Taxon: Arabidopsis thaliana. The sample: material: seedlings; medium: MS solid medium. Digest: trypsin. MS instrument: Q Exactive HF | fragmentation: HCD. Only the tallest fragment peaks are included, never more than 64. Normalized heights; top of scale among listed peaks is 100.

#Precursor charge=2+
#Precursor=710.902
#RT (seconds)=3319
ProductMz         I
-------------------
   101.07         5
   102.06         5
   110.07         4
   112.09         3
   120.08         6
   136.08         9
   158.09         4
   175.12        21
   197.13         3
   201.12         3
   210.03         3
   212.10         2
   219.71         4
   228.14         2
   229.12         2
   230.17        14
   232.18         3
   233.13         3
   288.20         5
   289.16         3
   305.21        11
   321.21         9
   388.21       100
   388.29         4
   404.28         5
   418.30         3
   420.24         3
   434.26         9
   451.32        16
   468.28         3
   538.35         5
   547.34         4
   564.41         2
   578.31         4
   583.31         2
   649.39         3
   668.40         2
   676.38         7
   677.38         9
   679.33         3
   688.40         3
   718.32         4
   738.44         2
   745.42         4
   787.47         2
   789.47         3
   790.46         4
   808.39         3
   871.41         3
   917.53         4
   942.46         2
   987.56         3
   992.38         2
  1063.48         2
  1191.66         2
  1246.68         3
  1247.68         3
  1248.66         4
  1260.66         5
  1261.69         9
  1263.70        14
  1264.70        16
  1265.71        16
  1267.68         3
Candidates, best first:
1. [+304.2071]-EIELQVTER (high, 90%)
Formula: C55[13C]7H106N14[15N]2O21
Explained intensity: 21%
Backbone bonds with an ion: 6 of 8
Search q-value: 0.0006
Precursor neutral mass: 1419.789 Da
Order not fixed by the main ion series: V6-E8
Assigned peaks:
m/z 101.07: imm. Q
m/z 102.06: imm. E
m/z 112.09: imm. R-NH3
m/z 158.09: y1-NH3
m/z 175.12: y1
m/z 305.21: intact tag
m/z 434.26: b1
m/z 547.34: b2
m/z 676.38: b3
m/z 745.42: y6
m/z 789.47: b4
m/z 917.53: b5
m/z 987.56: y8
m/z 1246.68: b8
m/z 1247.68: b8 13C